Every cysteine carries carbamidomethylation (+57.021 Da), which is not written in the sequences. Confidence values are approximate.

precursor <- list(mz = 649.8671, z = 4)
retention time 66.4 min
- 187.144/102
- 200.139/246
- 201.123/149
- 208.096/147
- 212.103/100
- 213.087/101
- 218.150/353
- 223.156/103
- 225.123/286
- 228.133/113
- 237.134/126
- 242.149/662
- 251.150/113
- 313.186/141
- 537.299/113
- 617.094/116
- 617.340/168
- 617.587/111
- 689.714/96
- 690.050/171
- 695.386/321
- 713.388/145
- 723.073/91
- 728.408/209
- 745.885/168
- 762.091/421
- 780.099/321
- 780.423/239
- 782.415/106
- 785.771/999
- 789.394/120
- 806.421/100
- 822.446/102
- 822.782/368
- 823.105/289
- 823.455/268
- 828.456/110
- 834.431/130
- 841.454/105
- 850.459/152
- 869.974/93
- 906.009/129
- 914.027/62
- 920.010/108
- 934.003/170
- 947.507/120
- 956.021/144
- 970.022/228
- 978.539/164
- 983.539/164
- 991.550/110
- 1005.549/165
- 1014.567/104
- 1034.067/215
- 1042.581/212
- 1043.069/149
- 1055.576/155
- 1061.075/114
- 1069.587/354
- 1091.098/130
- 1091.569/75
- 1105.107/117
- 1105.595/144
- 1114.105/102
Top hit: LQATVQELQKRLDRLEETVQAK (prob. 90%)
Mods: none
Matched intensity: 42%
Bonds covered: 9 of 21
Protein match: Coronin-1A (CORO1A, P31146)
Position in protein: 440-461
Observed mass: 2595.439 Da
What each peak is:
mz,ion
785.771,y20+++
242.149,b2
762.091,y19+++
218.150,y2
695.386,y17+++
225.123,b2-NH3
200.139,y2-H2O
1034.067,y17-NH3++
1042.581,y17++
728.408,y18+++
978.539,y16++
1055.576,y9-H2O
201.123,y2-NH3
313.186,b3
228.133,internal VQ
537.299,y9++
828.456,y21+++
914.027,y15++

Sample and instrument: The biological material was derived from Homo sapiens. Sample conditions: clinical group: rheumatoid arthritis; material: CD14+ monocytes; method: LC-MS/MS Q Exactive. The protease used was trypsin. The peptide ions were fragmented by HCD.